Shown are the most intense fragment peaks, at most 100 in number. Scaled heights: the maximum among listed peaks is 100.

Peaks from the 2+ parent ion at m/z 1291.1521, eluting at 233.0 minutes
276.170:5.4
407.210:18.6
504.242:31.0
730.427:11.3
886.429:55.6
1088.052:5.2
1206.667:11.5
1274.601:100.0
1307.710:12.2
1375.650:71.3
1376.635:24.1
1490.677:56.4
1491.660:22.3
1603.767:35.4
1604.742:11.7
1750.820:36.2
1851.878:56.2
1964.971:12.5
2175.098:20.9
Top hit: FKMPILTFIDTPGAYPGIDAEER, probability 0.99
Molecular formula: C119H181N27O35S | Calculated monoisotopic mass: 2580.2934 Da | Error: -1.5 ppm | Intensity explained: 90% | Bonds covered: 11 of 22 | From protein: Acetyl-coenzyme A carboxylase carboxyl transferase subunit alpha (accA, Q88MG4) | Protein positions: 150-172 | Species: Pseudomonas putida | Residues the ladder does not order: F1-K2, P4-I5, P12-Y15, P16-D19, A20-R23
What each peak is:
- b2, 276.170
- b3, 407.210
- y4, 504.242
- b6, 730.427
- y8, 886.429
- y20++, 1088.052
- b10, 1206.667
- y12, 1274.601
- b11, 1307.710
- y13, 1375.650
- y14, 1490.677
- y15, 1603.767
- y16, 1750.820
- y17, 1851.878
- y18, 1964.971
- y20, 2175.098

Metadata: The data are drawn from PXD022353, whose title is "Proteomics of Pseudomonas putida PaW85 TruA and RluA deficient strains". The sample was obtained from Pseudomonas putida KT2440. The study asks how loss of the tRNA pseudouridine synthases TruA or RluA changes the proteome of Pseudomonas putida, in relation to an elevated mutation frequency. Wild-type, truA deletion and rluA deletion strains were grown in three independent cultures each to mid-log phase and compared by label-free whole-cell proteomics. Recorded for this sample: strain: PaW85 (KT2440 isogenic); material: whole cells; genotype: rluA deletion; medium: M9 glucose + casamino acids; time: mid-log phase. Proteins were proteolysed with trypsin. Data acquired on LTQ Orbitrap XL.